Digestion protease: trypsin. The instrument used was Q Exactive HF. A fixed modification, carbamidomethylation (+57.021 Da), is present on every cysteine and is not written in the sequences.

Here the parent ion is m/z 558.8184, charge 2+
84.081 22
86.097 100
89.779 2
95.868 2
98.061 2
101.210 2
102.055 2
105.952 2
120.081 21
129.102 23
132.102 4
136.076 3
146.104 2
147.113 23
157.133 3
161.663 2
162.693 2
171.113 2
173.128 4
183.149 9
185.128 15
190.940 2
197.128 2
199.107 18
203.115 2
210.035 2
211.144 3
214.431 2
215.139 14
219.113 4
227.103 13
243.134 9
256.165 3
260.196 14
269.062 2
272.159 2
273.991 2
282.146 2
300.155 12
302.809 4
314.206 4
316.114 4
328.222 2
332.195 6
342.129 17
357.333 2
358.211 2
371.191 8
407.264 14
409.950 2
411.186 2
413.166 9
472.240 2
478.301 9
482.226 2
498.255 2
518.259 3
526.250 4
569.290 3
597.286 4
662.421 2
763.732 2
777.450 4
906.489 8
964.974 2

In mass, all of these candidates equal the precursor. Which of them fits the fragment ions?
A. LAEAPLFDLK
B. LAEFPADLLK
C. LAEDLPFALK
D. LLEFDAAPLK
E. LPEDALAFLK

E. The counts of b and y ions that match are 3 for A, 3 for B, 4 for C, 2 for D and 9 for E.

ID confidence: 0.99
Peak assignments: 84.081 -> imm K-17, 86.097 -> imm L/I, 102.055 -> imm E, 120.081 -> imm F, 129.102 -> y1-18, 147.113 -> y1, 157.133 -> int(AL-28), 183.149 -> a2, 185.128 -> int(AL), 199.107 -> int(PE-28), 211.144 -> b2, 219.113 -> int(AF), 227.103 -> int(PE), 256.165 -> int(ALA), 260.196 -> y2, 300.155 -> int(DAL), 316.114 -> int(EDA), 332.195 -> int(LAF), 342.129 -> int(PED), 371.191 -> int(DALA), 407.264 -> y3, 413.166 -> int(PEDA), 478.301 -> y4, 498.255 -> a5, 526.250 -> b5, 597.286 -> int(PEDALA), 662.421 -> y6, 777.450 -> y7, 906.489 -> y8